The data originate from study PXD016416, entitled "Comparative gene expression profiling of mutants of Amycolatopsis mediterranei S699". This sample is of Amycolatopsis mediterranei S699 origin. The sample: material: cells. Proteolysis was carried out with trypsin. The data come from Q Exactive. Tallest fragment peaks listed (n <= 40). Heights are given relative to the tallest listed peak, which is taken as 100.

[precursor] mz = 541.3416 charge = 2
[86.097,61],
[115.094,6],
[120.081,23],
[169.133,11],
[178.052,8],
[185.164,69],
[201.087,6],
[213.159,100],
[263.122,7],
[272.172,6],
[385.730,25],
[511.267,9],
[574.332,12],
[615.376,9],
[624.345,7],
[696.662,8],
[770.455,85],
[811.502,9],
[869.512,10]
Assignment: VLVPVWQLK (fairly confident)
Elemental formula: C54H88N12O11; Calculated monoisotopic mass: 1080.6696 Da; Error: -0.8 ppm; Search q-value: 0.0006; Protein's organism: Amycolatopsis mediterranei
Marked peaks:
ion	m/z
y4	574.332
y6	770.455
y6^2+	385.730
y7	869.512
b2	213.159
a2	185.164
internal PVWQ	511.267
internal PVWQL	624.345
immonium L/I	86.097